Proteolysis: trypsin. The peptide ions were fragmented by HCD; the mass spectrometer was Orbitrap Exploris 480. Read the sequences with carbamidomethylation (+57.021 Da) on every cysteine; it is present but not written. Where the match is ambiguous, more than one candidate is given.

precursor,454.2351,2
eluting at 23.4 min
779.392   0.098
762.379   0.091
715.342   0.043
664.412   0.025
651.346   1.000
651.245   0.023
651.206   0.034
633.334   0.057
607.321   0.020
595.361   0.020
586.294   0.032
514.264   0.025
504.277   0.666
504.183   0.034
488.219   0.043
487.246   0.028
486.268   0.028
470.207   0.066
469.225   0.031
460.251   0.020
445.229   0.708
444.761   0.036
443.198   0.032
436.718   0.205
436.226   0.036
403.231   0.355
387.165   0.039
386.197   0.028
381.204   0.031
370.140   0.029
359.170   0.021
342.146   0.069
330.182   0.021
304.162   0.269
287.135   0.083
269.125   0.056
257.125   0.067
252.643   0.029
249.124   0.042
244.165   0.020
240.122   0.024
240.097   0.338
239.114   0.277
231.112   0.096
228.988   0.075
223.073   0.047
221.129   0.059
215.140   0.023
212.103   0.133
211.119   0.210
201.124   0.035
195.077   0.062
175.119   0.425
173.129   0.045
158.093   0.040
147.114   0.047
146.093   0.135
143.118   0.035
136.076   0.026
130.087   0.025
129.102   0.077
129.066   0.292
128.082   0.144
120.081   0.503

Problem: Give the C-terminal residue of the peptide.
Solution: R (arginine).

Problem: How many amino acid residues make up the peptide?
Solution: Its length is 7 residues.

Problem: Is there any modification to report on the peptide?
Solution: No, there is none to report.

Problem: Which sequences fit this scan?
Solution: QQFTVER (prob. 99%)

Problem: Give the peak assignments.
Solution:
120.081,immonium F
158.093,y1-NH3+
173.129,int. TV-CO
175.119,y1+
201.124,int. TV
221.129,int. FT-CO
231.112,int. FT-H2O
239.114,b2-H2O+
240.097,b2-NH3+
249.124,int. FT
252.643,y4++
257.125,b2+
287.135,y2-NH3+
304.162,y2+
381.204,y6-H2O++
387.165,b3-NH3+
403.231,y3+
445.229,parent-H2O++
486.268,y4-H2O+
488.219,b4-NH3+
504.277,y4+
586.294,b5-H2O+
633.334,y5-H2O+
651.346,y5+
715.342,b6-H2O+
762.379,y6-NH3+

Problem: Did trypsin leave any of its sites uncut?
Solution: It has none.